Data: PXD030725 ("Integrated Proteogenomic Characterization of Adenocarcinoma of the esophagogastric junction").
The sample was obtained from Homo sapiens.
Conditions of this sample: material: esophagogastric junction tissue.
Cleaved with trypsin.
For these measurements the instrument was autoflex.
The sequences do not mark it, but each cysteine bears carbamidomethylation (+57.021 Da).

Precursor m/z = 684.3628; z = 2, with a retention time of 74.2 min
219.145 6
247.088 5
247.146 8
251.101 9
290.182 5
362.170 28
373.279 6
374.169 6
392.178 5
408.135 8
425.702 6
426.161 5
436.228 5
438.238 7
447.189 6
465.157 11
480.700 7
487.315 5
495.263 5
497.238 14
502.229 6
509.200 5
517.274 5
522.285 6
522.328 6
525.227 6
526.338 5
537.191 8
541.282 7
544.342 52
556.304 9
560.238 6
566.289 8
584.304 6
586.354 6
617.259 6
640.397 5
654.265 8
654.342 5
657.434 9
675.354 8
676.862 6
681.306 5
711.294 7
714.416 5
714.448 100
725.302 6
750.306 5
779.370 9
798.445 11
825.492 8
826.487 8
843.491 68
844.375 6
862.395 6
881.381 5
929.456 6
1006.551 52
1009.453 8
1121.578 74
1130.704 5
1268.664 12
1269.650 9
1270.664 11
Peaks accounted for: 219.145 = a(2) | 247.146 = b(2) | 362.170 = b(3) | 373.279 = y(3) | 408.135 = internal DYE | 426.161 = internal FDY | 465.157 = internal DYEG | 487.315 = y(4) | 495.263 = y(9)-NH3++ | 497.238 = a(4) | 525.227 = b(4) | 544.342 = y(5) | 640.397 = y(6)-NH3 | 654.265 = b(5) | 657.434 = y(6) | 675.354 = precursor-H2O++ | 711.294 = b(6) | 714.448 = y(7) | 843.491 = y(8) | 1006.551 = y(9) | 1121.578 = y(10)
Best candidate: VFDYEGLGNLLK (99%)
Modified residues: none
Chemical formula: C64H98N14O19
Precursor mass error: -1.6 ppm
Intensity explained: 63%
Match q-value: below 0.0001
Source protein: Dedicator of cytokinesis protein 5 (DOCK5, Q9H7D0)
Observed mass: 1366.711 Da
Order taken from the database: V1-F2, L10-K12